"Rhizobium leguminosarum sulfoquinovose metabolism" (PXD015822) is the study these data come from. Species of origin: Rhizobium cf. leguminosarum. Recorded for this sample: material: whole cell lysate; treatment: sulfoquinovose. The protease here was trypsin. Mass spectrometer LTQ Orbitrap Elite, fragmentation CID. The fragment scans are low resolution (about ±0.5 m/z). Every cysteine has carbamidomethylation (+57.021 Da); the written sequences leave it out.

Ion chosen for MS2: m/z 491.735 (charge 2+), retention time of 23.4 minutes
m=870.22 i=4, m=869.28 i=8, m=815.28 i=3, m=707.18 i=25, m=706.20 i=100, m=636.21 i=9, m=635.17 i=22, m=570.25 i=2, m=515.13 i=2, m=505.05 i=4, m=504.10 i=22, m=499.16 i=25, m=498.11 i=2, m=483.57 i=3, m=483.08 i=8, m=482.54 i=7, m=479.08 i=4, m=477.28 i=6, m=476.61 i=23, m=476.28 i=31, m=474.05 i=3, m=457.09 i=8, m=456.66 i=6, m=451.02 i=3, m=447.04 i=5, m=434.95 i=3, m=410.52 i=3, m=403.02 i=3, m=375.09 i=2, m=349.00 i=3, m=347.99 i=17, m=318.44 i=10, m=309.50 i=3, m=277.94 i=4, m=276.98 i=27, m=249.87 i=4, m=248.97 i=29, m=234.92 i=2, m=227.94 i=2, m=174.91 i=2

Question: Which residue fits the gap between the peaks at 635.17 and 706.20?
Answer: The separation is 71.03, consistent with alanine (A) at residue mass 71.04.

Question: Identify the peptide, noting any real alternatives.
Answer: IYAMGGNEK (confidence 99%)

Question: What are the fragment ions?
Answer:
| m/z | ion |
|---|---|
| 447.04 | y4 |
| 504.10 | y5 |
| 635.17 | y6 |
| 318.44 | y6²⁺ |
| 706.20 | y7 |
| 869.28 | y8 |
| 276.98 | b2 |
| 347.99 | b3 |
| 479.08 | b4 |
| 248.97 | a2 |
| 505.05 | y5 M+1 |
| 636.21 | y6 M+1 |
| 870.22 | y8 M+1 |

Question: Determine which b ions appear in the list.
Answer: b2, b3 and b4.